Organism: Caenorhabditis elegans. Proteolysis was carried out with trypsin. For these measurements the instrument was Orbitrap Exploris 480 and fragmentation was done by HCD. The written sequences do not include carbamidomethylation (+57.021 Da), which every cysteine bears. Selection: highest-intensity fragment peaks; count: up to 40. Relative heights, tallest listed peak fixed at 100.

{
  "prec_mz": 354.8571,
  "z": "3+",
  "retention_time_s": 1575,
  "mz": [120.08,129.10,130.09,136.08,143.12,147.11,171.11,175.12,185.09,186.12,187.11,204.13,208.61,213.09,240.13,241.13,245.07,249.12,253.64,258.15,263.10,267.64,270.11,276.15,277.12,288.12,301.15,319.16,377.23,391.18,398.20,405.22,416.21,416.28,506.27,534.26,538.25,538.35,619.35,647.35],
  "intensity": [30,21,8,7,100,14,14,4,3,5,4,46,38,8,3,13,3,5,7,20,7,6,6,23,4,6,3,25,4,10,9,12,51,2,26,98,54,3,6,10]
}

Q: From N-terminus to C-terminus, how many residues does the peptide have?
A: The peptide is 9 residues long.

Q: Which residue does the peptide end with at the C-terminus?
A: K, lysine.

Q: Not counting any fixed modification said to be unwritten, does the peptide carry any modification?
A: No, nothing to report.

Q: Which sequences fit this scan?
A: TRFELPDGK, 0.99

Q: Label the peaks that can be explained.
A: y1 = 147.11, y2 = 204.13, y3 = 319.16, y4 = 416.21, y4 2+ = 208.61, b3 = 405.22, b4 = 534.26, b4 2+ = 267.64, b5 = 647.35, y1-H2O = 129.10, y1-NH3 = 130.09, y2-H2O = 186.12, y2-NH3 = 187.11, y3-H2O = 301.15, y4-H2O = 398.20, b2-NH3 = 241.13, a3 = 377.23, a4 = 506.27, a5 = 619.35, PD-CO internal = 185.09, PD internal = 213.09, PDG internal = 270.11, immonium F = 120.08

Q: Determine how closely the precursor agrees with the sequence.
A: By calculation the m/z is 354.8575, which means an error of -1.0 ppm.